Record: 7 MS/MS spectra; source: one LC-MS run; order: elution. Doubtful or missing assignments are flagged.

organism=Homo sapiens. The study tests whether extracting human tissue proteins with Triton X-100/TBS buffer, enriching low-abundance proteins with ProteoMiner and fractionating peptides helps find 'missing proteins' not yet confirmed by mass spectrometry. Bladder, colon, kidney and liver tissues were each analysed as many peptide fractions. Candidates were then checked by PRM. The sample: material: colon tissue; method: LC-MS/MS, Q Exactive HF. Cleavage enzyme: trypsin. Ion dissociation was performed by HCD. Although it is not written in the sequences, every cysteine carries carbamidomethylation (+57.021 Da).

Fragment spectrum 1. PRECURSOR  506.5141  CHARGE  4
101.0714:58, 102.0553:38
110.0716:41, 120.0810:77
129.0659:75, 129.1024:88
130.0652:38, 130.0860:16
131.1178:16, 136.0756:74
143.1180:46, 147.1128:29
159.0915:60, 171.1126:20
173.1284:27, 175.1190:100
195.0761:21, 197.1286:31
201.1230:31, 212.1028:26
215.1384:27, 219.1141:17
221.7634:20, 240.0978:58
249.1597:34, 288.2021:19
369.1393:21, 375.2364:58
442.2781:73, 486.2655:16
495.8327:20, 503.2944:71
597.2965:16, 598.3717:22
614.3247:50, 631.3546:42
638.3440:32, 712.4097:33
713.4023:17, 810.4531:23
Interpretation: EQELDQHKVWVQQSIR (90%)
Theoretical neutral mass: 2022.0283 Da
Share of listed intensity explained: 43%
Bond coverage: 5 of 15
Precursor neutral mass: 2022.027 Da
Annotated peaks: 101.0714 [Q immonium]; 102.0553 [a1]; 110.0716 [H immonium]; 159.0915 [W immonium]; 175.1190 [y1]; 240.0978 [b2-H2O]; 288.2021 [y2]; 369.1393 [b3-H2O]; 375.2364 [y3]; 486.2655 [y4-NH3]; 503.2944 [y4]; 614.3247 [y5-NH3]; 631.3546 [y5]; 712.4097 [y6-H2O]; 713.4023 [y6-NH3]

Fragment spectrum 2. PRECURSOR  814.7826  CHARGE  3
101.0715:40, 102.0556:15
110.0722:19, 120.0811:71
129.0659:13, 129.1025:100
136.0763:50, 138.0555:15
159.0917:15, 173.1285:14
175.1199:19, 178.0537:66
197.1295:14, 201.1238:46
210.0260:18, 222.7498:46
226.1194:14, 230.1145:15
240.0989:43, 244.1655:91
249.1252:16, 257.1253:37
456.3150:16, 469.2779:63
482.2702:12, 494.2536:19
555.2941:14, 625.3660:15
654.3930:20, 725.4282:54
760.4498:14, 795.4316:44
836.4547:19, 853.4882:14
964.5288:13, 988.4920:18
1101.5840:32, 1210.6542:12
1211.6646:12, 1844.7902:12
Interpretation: QQEQLHLQLLTQQQAGKPQPK isolated at M+1 (90%)
Theoretical neutral mass: 2440.3187 Da
Share of listed intensity explained: 53%
Bond coverage: 7 of 20
Precursor neutral mass: 2441.326 Da (M+1 peak)
Annotated peaks: 101.0715 [a1]; 102.0556 [E immonium]; 110.0722 [H immonium]; 129.0659 [internal AG]; 129.1025 [y1-H2O]; 226.1194 [internal PQ]; 230.1145 [internal TQ]; 240.0989 [b2-NH3]; 244.1655 [y2]; 257.1253 [b2]; 469.2779 [y4]; 494.2536 [b8-H2O++]; 654.3930 [y6]; 725.4282 [y7]; 836.4547 [y8-NH3]; 853.4882 [y8]; 964.5288 [y9-NH3]; 988.4920 [b8-NH3]; 1210.6542 [y11]; 1211.6646 [y11 13C]

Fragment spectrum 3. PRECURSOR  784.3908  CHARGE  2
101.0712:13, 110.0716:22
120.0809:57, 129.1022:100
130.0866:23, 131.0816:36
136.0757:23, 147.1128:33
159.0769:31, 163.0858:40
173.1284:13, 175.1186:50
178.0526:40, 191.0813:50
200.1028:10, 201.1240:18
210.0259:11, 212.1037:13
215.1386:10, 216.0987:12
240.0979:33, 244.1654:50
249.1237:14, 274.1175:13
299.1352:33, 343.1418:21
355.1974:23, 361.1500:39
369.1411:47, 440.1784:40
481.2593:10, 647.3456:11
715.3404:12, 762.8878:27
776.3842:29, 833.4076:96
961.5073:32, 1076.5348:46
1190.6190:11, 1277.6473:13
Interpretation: [Carbamyl]-FTSLDKGENGTLSR (99%)
Theoretical neutral mass: 1566.7638 Da
Share of listed intensity explained: 39%
Bond coverage: 7 of 13
Precursor neutral mass: 1566.767 Da
Annotated peaks: 120.0809 [F immonium]; 163.0858 [a1]; 175.1186 [y1]; 191.0813 [b1]; 274.1175 [b2-H2O]; 361.1500 [b3-H2O]; 481.2593 [y9++]; 647.3456 [y6]; 776.3842 [y7]; 833.4076 [y8]; 961.5073 [y9]; 1076.5348 [y10]

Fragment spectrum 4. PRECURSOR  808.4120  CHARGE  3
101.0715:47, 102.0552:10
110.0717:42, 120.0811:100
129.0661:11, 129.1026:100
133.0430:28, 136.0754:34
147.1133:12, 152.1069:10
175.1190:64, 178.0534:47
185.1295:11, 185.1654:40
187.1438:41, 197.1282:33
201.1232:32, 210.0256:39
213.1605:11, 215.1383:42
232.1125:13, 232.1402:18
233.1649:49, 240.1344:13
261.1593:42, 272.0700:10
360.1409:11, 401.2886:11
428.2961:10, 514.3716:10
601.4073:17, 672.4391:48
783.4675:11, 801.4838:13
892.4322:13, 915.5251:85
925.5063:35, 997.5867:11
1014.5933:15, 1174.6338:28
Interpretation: LTEEKYQVEQCVNEASIIIR isolated at M+1 (60%) or LTEEKYQVEQ[Deamidated]CVNEASIIIR (30%)
Precursor neutral mass: 2422.214 Da (M+1 peak)
Annotated peaks for the first candidate: 101.0715 [Q immonium]; 102.0552 [E immonium]; 133.0430 [C(cam) immonium]; 136.0754 [Y immonium]; 175.1190 [y1]; 187.1438 [a2]; 197.1282 [b2-H2O]; 215.1383 [b2]; 360.1409 [internal TEE]; 401.2886 [y3]; 514.3716 [y4]; 601.4073 [y5]; 672.4391 [y6]; 783.4675 [y7-H2O]; 801.4838 [y7]; 892.4322 [b7]; 915.5251 [y8]; 1014.5933 [y9]; 1174.6338 [y10]

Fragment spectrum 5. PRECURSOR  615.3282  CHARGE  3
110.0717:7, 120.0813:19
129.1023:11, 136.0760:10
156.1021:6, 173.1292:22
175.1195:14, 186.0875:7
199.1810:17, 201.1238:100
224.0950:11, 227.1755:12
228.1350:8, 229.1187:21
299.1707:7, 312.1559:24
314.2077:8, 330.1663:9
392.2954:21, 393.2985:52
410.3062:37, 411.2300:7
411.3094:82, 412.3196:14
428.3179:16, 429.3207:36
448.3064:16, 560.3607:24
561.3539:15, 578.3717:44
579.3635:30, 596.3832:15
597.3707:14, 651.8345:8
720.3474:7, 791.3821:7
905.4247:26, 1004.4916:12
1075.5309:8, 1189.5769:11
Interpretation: DITVILNAVNAECQKR (99%)
Theoretical neutral mass: 1842.9622 Da
Share of listed intensity explained: 32%
Bond coverage: 10 of 15
Precursor neutral mass: 1842.963 Da
Annotated peaks: 175.1195 [y1]; 201.1238 [a2]; 229.1187 [b2]; 299.1707 [internal LNA]; 312.1559 [b3-H2O]; 314.2077 [internal ITV]; 330.1663 [b3]; 651.8345 [y11++]; 720.3474 [y5]; 791.3821 [y6]; 905.4247 [y7]; 1004.4916 [y8]; 1075.5309 [y9]; 1189.5769 [y10]

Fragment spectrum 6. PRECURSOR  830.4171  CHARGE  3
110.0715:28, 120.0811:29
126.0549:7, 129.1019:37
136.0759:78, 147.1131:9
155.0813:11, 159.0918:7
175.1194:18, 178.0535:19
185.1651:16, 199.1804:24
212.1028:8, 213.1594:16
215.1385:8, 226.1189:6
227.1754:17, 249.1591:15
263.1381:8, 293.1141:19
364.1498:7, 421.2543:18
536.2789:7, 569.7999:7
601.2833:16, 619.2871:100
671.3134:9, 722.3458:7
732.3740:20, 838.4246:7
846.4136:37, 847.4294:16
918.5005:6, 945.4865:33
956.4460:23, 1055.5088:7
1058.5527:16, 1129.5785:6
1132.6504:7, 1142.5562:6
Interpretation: NKHEMVVYEAASAIVNLPGCSAK isolated at M+1 (90%)
Theoretical neutral mass: 2487.2250 Da
Share of listed intensity explained: 65%
Bond coverage: 8 of 22
Precursor neutral mass: 2488.229 Da (M+1 peak)
Annotated peaks: 110.0715 [H immonium]; 129.1019 [y1-H2O]; 136.0759 [Y immonium]; 147.1131 [y1]; 155.0813 [internal PG]; 185.1651 [internal IV-CO]; 213.1594 [internal IV]; 226.1189 [b2-NH3]; 263.1381 [internal VY]; 293.1141 [internal YE]; 364.1498 [internal YEA]; 601.2833 [b10++]; 619.2871 [y6]; 671.3134 [b12-H2O++]; 732.3740 [y7]; 838.4246 [b7]; 846.4136 [y8]; 945.4865 [y9]; 1058.5527 [y10]

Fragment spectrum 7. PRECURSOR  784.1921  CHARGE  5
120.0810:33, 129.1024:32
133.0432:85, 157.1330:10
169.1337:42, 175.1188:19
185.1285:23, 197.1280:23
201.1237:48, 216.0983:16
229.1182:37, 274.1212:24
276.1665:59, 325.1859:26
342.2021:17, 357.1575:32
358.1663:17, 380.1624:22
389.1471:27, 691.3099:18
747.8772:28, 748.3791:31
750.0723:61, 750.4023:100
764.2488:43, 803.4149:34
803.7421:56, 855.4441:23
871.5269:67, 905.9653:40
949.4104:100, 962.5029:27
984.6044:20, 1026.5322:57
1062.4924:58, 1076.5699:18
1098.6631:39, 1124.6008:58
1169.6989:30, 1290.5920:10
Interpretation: [Acetyl]-MFM[Oxidation]SELSGNIIDICPVGALTSKPYAFTARPWETR (50%) or [Acetyl]-M[Oxidation]FMSELSGNIIDICPVGALTSKPYAFTARPWETR (40%)
Precursor neutral mass: 3915.924 Da
Annotated peaks for the first candidate: 120.0810 [F immonium]; 133.0432 [C(cam) immonium]; 175.1188 [y1]; 276.1665 [y2]; 325.1859 [internal PVGA]; 342.2021 [internal IID]; 357.1575 [internal CPV]; 389.1471 [internal DIC]; 747.8772 [y12++]; 748.3791 [y12++ 13C]; 750.0723 [y20+++]; 750.4023 [y20+++ 13C]; 803.4149 [y21+++]; 803.7421 [y21+++ 13C]; 855.4441 [y14++]; 905.9653 [y15++]; 962.5029 [y16++]; 1026.5322 [y18++]; 1124.6008 [y20++]